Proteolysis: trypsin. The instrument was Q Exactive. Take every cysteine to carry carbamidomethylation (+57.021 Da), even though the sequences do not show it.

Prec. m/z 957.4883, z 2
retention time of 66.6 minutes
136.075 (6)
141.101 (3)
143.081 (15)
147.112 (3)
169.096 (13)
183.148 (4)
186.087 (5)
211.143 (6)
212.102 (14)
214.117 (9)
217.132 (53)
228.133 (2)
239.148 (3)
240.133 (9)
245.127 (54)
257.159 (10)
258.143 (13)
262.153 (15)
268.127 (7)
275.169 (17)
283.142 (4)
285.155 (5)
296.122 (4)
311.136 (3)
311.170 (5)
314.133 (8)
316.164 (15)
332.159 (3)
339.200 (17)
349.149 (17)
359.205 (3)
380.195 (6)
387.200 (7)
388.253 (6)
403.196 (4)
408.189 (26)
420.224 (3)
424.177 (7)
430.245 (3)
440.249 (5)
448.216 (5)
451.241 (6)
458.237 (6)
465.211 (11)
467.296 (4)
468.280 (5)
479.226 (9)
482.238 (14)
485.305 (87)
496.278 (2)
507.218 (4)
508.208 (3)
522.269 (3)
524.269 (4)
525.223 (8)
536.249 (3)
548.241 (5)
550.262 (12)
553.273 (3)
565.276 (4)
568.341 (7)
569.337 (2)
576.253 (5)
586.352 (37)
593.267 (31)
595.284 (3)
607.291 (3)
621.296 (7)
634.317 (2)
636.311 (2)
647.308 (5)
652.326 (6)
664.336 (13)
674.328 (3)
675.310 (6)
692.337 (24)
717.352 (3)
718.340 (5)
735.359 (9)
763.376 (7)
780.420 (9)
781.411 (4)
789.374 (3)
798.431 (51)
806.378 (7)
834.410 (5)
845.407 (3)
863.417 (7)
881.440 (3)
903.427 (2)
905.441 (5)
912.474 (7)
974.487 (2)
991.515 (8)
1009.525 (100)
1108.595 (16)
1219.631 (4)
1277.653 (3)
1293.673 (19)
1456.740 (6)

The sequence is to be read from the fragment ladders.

The 2+ precursor at m/z 957.4883 corresponds to a neutral mass of 1912.962 Da.

y series from the C-terminal end, starting value H2O + H+ (19.018):
y1 147.112: +128.094 = K
y2 275.169: +128.057 = Q
y3 388.253: +113.084 = L/I
y4 485.305: +97.052 = P
y5 586.352: +101.047 = T
y7 798.431: +212.079 = possibly D + P (order not shown)
y8 912.474: +114.043 = N
y9 1009.525: +97.051 = P
y10 1108.595: +99.070 = V
y12 1293.673: +185.078 = possibly A + N, or G + Q (order not shown)
y13 1456.740: +163.067 = Y
From the end of the y ladder to the whole peptide (MH+): 457.23 = a gap, not read here

With a proton (1.007) as the starting point, the b ladder from the N-terminus reads:
b2 143.081: +142.074 = perhaps A + A
b3 214.117: +71.036 = A
b4 311.170: +97.053 = P
b5 458.237: +147.067 = F
b6 621.296: +163.059 = Y
b8 806.378: +185.082 = possibly A + N, or G + Q (order not shown)
b9 905.441: +99.063 = V

Partial sequence: [142.074 Da]APFY[185.082 Da]VPN[212.079 Da]TPLQK. Leu and Ile weigh the same, so both are written L.

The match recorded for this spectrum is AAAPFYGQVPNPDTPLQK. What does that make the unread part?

142.074 = AA (calculated 142.074)
185.082 = GQ (calculated 185.080)
212.079 = PD (calculated 212.080)
Whole peptide: calculated 1912.968 Da, measured 1912.962.

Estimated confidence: 99%
Peak labels: y1 = 147.112; y2 = 275.169; y3 = 388.253; y4 = 485.305; y5 = 586.352; y7 = 798.431; y8 = 912.474; y9 = 1009.525; y10 = 1108.595; y12 = 1293.673; y13 = 1456.740; b2 = 143.081; b3 = 214.117; b4 = 311.170; b5 = 458.237; b6 = 621.296; b8 = 806.378; b9 = 905.441; y2-H2O = 257.159; y2-NH3 = 258.143; y4-H2O = 467.296; y4-NH3 = 468.280; y5-H2O = 568.341; y7-H2O = 780.420; y7-NH3 = 781.411; y9-H2O = 991.515; y11-NH3 = 1219.631; a5 = 430.245; internal-AP-CO = 141.101; internal-AP = 169.096; internal-PL-CO = 183.148; internal-GQ = 186.087; internal-PL = 211.143; internal-PN = 212.102; internal-PF-CO = 217.132; internal-QV = 228.133; internal-AAP = 240.133; internal-PF = 245.127; internal-FY-CO = 283.142; internal-GQV = 285.155; internal-PDT-H2O = 296.122; internal-FY = 311.136; internal-PDT = 314.133; internal-APF = 316.164; internal-PLQ = 339.200; internal-YGQ = 349.149; internal-AAPF = 387.200; internal-PFY = 408.189; internal-PNPD = 424.177; internal-TPLQ = 440.249; internal-YGQV = 448.216; internal-PFYG = 465.211; internal-APFY = 479.226; internal-PDTPL = 524.269; internal-PNPDT = 525.223; internal-PFYGQ = 593.267; internal-PDTPLQ = 652.326; internal-PFYGQV = 692.337; imm. Y = 136.075